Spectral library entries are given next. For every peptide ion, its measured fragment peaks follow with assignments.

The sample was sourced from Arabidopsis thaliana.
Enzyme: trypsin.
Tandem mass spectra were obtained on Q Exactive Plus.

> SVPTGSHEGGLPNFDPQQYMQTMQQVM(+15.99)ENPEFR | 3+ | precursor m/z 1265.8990
322.1867 : 2961 y2
354.1767 : 2761 int PQQ
452.2498 : 1564
474.1964 : 1973 int PNFD
517.2380 : 980 int PQQY
548.2826 : 10000 y4
609.2601 : 869 int PTGSHE
648.2834 : 771 int PQQYM
662.3247 : 4763 y5
776.3420 : 1147 int PQQYMQ
791.3699 : 2573 y6
795.3615 : 1262 b8
808.3979 : 979
818.3686 : 796 y13-H2O^2
827.3630 : 1109 y13^2
836.3890 : 4788
852.3893 : 746 b9
874.4035 : 2103 y7-CH4SO
909.4106 : 1252 b10
938.4024 : 5576 y7
973.4734 : 1224 y8-CH4SO
990.4267 : 862
994.4974 : 1429 a11
1004.4799 : 806 b11-H2O
1006.4560 : 714 b19^2
1022.4904 : 8628 b11
1037.4690 : 3677 y8
1047.4757 : 735
1101.5292 : 1276 b12-H2O
1142.4963 : 869 y18-NH3^2
1148.5066 : 718 y9-NH3
1151.0132 : 1289 y18^2
1165.5302 : 3535 y9
1194.5469 : 1020
1229.5913 : 1450 y10-CH4SO
1233.5752 : 912 b13
1249.5299 : 723
1276.5647 : 717 y10-NH3
1293.5890 : 4624 y10
1309.5813 : 4795
1360.6235 : 1328 y11-CH4SO
1380.6490 : 2283 b14
1387.6035 : 950 y22^2
1424.6334 : 3008 y11
1461.6681 : 1472
1477.6550 : 918 b15-H2O
1478.6665 : 1018 b15-NH3
1495.6805 : 8369 b15
1525.6749 : 3835 y12
1589.7324 : 966 y13-CH4SO
1636.6996 : 885 y13-NH3
1653.7371 : 2842 y13
1720.7744 : 2207 b17
1784.7865 : 2047 y14
1848.8545 : 851 b18
1849.8524 : 1148 b18 iso1
1883.8528 : 706 y15-CH4SO
1884.8314 : 705
1947.8574 : 1910 y15
1948.8323 : 1708
2011.9376 : 1212 b19
2012.9124 : 1105
2142.9607 : 828 b20
2301.0002 : 715 y18
Chance of being right: 99%

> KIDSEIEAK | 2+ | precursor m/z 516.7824
72.0816 : 704
83.0612 : 383
84.0813 : 9126 imm K-NH3
85.1019 : 574
86.0969 : 2983 imm L/I
86.1016 : 306
97.5233 : 748
101.1076 : 825 a1
102.0546 : 555 imm E
110.0715 : 621
113.0711 : 516
123.0440 : 490
129.1023 : 10000 y1-H2O
130.0865 : 2173 y1-NH3
131.0816 : 1533
141.1021 : 322
147.1127 : 5059 y1
157.1340 : 381
159.0763 : 1227
169.0971 : 792
175.1184 : 680
197.1651 : 1517
200.1388 : 717 y2-H2O
218.1500 : 3665 y2
224.1762 : 449 b2-H2O
225.1584 : 427 b2-NH3
239.0947 : 685
256.0927 : 306
315.1671 : 471
315.2026 : 7417
329.1830 : 568 y3-H2O
332.1104 : 476 int DSE
347.1937 : 732 y3
359.1544 : 324
380.6944 : 1960
430.2314 : 390
438.2075 : 1515
445.1917 : 818 int IDSE
446.1859 : 1074
460.2752 : 625 y4
472.7205 : 340
481.7253 : 1703
484.7838 : 580
508.2690 : 1643 p-NH3^2
542.7968 : 500
545.2570 : 656
561.2155 : 1447
573.2865 : 343 b5
574.2383 : 415
648.2444 : 768
673.3470 : 534
675.8529 : 433
676.3493 : 911 y6
701.2739 : 612
719.2845 : 2520
724.3668 : 336
760.3802 : 1426
791.3774 : 3462 y7
805.3848 : 324
815.4073 : 665 b7
875.4108 : 2087
887.3560 : 340
904.4603 : 1960 y8
918.4330 : 312
Chance of being right: 99%

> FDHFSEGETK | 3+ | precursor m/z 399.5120
84.0449 : 1689 imm E-H2O
84.0812 : 1445 imm K-NH3
86.0969 : 3250
98.0606 : 370
101.0713 : 445
102.0553 : 1892 imm E
103.0545 : 315
110.0715 : 1984 imm H
120.0810 : 10000 imm F
129.1023 : 1692 y1-H2O
130.0497 : 246
130.0862 : 853 y1-NH3
136.0757 : 3191
143.1178 : 312
147.1128 : 1293 y1
175.1188 : 909
185.1646 : 394
187.0713 : 416
190.0532 : 430
199.0730 : 895
225.0989 : 351
230.1500 : 396 y2-H2O
235.0825 : 304
236.0664 : 405
237.1230 : 1580
247.1079 : 280
248.1602 : 1945 y2
249.1602 : 1133
253.0929 : 2147
253.1656 : 461
270.1919 : 641
286.1506 : 315
299.1626 : 277
314.1455 : 324
338.1822 : 2400
359.1947 : 229 y3-H2O
367.6775 : 228
371.2402 : 2367
373.2122 : 262
378.6679 : 238
382.1512 : 456 b6^2
416.2154 : 240 y4-H2O
434.2238 : 1327 y4
453.2090 : 450
458.2374 : 806
467.7195 : 242 y8^2
469.1838 : 286
513.7908 : 339
516.2252 : 338 y9-H2O^2
522.2328 : 1212
525.2297 : 413 y9^2
545.2578 : 336 y5-H2O
547.2333 : 239 b4
549.3069 : 400
563.2673 : 380 y5
566.2913 : 383
609.2940 : 568
616.2517 : 244 b5-H2O
621.2998 : 534
650.2968 : 572 y6
685.2963 : 788
703.3520 : 316
779.3595 : 266 y7-H2O
797.3668 : 597 y7
Chance of being right: 99%

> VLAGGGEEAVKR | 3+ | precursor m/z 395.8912
84.0449 : 1719 imm E-H2O
84.0813 : 4387 imm K-NH3
86.0969 : 10000 imm L/I
87.0558 : 517
101.0712 : 946
102.0553 : 1409 imm E
110.0714 : 1613
115.0500 : 492
120.0810 : 739
128.1070 : 550
129.0657 : 1140
129.1023 : 9722
130.0861 : 966
136.0756 : 1464
147.1126 : 1481
157.1335 : 2148
169.1334 : 2554
173.1281 : 1091
175.1188 : 2712 y1
185.1285 : 1160
185.1647 : 5762 a2
187.0707 : 743
197.1277 : 1229
199.1076 : 451
200.6184 : 640
201.1228 : 583
212.1399 : 510
213.0862 : 436
213.1593 : 2096 b2
221.9605 : 4661
227.1019 : 455
230.1498 : 1649
233.6428 : 479
237.1229 : 3931
239.9711 : 3718
240.1573 : 575
266.9577 : 905
270.1917 : 477
278.0233 : 3755
296.0345 : 1437
303.2133 : 977 y2
326.6778 : 911
340.0229 : 1025
400.2294 : 2133
402.2831 : 692 y3
414.2206 : 482 y8-H2O^2
423.2272 : 1970 y8^2
428.7202 : 1614
451.7370 : 3506 y9^2
460.2874 : 575
473.3181 : 1635 y4
487.2564 : 3230 y10^2
492.2178 : 476
559.2969 : 437
602.3611 : 2415 y5
630.3406 : 753
652.3516 : 2646
677.3511 : 509
731.3995 : 799 y6
759.3751 : 586
788.4211 : 706 y7
845.4515 : 1031 y8
856.4292 : 2544
902.4683 : 1193 y9
Chance of being right: 99%